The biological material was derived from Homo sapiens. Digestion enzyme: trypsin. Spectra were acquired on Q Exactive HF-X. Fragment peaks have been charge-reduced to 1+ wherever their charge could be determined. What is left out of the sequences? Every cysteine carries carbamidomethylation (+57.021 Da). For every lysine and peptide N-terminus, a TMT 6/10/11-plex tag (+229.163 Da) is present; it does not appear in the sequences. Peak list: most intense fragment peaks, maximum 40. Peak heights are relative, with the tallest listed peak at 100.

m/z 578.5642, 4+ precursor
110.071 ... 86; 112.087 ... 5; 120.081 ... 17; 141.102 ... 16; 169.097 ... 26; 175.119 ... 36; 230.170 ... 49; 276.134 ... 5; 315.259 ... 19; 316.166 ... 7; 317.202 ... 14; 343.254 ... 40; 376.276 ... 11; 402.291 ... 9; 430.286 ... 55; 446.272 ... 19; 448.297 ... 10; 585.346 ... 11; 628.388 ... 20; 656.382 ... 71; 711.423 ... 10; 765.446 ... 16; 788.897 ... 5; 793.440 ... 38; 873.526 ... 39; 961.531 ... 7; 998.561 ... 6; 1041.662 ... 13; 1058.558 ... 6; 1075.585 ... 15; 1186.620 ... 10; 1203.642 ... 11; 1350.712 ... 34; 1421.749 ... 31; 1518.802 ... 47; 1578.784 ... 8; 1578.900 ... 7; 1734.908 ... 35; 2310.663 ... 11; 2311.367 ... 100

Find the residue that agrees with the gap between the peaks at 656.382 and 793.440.
Peak-to-peak difference 137.058; matches histidine (H), residue mass 137.059.

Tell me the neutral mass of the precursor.
That works out to 2310.228 Da: (m/z − 1.00728) × 4.

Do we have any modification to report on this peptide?
None.

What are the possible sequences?
SLPEHPAFQSDTGISALRR - 0.99

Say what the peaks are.
110.071: immonium H, 112.087: immonium R-NH3, 120.081: immonium F, 141.102: internal PA-CO, 169.097: internal PA, 175.119: y1, 230.170: cleaved tag, 276.134: internal FQ, 316.166: internal PAF, 317.202: b1, 402.291: a2, 430.286: b2, 585.346: y5-NH3, 628.388: a4, 656.382: b4, 765.446: a5, 793.440: b5, 873.526: y8, 961.531: b7, 1058.558: y10-NH3, 1075.585: y10, 1186.620: y11-NH3, 1203.642: y11, 1350.712: y12, 1421.749: y13, 1518.802: y14, 1578.784: b13-H2O

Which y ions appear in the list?
y1, y8, y10, y11, y12, y13 and y14.

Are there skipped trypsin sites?
Uncut after R18; total 1.